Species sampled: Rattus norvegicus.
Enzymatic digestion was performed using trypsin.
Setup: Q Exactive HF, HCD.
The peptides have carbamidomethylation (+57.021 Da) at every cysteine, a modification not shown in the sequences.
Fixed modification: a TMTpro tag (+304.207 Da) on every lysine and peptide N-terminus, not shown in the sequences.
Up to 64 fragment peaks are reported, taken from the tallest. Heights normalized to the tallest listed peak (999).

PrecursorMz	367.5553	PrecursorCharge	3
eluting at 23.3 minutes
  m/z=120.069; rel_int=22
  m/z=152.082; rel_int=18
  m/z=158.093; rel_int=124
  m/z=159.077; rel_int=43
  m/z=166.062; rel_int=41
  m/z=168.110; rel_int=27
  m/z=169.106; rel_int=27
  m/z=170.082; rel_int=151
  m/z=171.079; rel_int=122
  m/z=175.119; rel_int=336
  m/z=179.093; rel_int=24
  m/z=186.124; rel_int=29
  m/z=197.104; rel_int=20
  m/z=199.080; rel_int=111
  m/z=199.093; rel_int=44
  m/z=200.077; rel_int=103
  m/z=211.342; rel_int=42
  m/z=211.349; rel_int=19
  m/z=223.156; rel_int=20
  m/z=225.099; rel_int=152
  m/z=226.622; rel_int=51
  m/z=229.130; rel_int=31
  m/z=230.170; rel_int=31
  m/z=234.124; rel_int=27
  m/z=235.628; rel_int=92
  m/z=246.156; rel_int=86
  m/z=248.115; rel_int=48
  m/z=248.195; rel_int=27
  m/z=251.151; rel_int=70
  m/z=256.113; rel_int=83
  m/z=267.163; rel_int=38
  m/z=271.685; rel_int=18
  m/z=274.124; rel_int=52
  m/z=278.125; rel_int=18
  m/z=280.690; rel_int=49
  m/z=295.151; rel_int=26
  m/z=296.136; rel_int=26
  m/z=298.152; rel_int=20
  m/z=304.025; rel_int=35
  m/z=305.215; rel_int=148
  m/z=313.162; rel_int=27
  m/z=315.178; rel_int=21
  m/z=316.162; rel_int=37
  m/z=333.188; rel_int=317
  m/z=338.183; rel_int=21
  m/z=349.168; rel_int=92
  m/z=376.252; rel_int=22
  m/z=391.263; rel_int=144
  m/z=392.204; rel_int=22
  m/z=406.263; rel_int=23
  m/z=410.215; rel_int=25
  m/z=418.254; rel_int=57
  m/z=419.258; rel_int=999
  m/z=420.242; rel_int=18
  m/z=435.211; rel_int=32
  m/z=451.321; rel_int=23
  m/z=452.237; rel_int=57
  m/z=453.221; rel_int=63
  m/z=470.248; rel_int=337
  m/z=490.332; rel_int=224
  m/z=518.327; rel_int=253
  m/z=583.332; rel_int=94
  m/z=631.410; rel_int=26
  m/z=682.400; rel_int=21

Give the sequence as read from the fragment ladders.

The precursor m/z of 367.5553 at charge 3+ translates to a neutral mass of 1099.644 Da.

y series read C-terminus first; origin at water plus a proton (19.018):
y1 175.119: +156.101 = R
y2 246.156: +71.037 = A
y3 333.188: +87.032 = S
y4 470.248: +137.060 = H
y5 583.332: +113.084 = L/I
y6 682.400: +99.068 = V
How far from the last y ion to MH+? 418.25 = N with the terminal +304.21

b series, read from the N-terminus, beginning at a proton (1.007):
b1 419.258: +418.251 = N with the terminal +304.21
b2 518.327: +99.069 = V
b3 631.410: +113.083 = L/I

NVLHSAR, calculated mass 1099.642 Da, is the peptide that was matched. Note that the steps do not separate L from I.

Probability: 0.99
Matched peaks:
y1: 175.119
y2: 246.156
y3: 333.188
y4: 470.248
y4(2+): 235.628
y5: 583.332
y6: 682.400
b1: 419.258
b2: 518.327
b3: 631.410
y1-NH3: 158.093
y2-NH3: 229.130
y3-H2O: 315.178
y3-NH3: 316.162
y4-H2O: 452.237
y4-NH3: 453.221
y4-H2O(2+): 226.622
a1: 391.263
a2: 490.332
internal SA: 159.077
internal HS-CO: 197.104
internal LH-CO: 223.156
internal HS: 225.099
internal LH: 251.151
internal HSA-H2O: 278.125
internal HSA: 296.136
internal LHS: 338.183
intact tag: 305.215